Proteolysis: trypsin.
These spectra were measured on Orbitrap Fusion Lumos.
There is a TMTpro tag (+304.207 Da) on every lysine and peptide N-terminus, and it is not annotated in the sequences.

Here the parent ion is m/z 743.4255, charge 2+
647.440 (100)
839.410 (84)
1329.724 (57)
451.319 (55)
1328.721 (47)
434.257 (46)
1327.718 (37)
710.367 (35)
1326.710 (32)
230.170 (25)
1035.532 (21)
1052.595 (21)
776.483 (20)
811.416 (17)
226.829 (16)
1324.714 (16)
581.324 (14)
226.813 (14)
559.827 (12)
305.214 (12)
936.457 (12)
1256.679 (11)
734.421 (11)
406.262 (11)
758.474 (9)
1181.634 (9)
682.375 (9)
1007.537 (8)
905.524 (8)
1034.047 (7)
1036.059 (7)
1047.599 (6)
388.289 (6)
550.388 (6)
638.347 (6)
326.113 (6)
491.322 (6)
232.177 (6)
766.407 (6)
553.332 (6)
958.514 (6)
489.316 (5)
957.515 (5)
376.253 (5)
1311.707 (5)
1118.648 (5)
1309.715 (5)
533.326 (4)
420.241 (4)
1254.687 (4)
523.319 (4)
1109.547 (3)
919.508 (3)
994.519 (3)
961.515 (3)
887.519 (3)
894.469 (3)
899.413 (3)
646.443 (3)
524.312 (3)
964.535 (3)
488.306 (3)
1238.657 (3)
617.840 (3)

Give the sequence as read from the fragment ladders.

Since the precursor at m/z 743.4255 has charge 2+, its neutral mass is 1484.836 Da.

y series, read from the C-terminus, beginning at water plus a proton (19.018):
y1 451.319: +432.301 = K(+304.21)
y2 550.388: +99.069 = V
y3 647.440: +97.052 = P
y4 776.483: +129.043 = E
y5 905.524: +129.041 = E
y6 1052.595: +147.071 = F
Last y ion to whole peptide (MH+): 433.25 = E with the terminal +304.21

b series, read from the N-terminus, starting from a proton (1.007):
b1 434.257: +433.250 = E with the terminal +304.21
b2 581.324: +147.067 = F
b3 710.367: +129.043 = E
b4 839.410: +129.043 = E
b5 936.457: +97.047 = P
b6 1035.532: +99.075 = V
Last b -> MH+ - H2O (whole peptide): 432.30 = K(+304.21)

The peptide that matches is EFEEPVK, with a calculated mass of 1484.837 Da.

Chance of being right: 99%
Fragment annotation:
* 451.319 = y1+
* 550.388 = y2+
* 647.440 = y3+
* 776.483 = y4+
* 905.524 = y5+
* 1052.595 = y6+
* 434.257 = b1+
* 581.324 = b2+
* 710.367 = b3+
* 839.410 = b4+
* 936.457 = b5+
* 1035.532 = b6+
* 758.474 = y4-H2O+
* 887.519 = y5-H2O+
* 406.262 = a1+
* 553.332 = a2+
* 682.375 = a3+
* 811.416 = a4+
* 1007.537 = a6+
* 734.421 = p-H2O++
* 305.214 = intact tag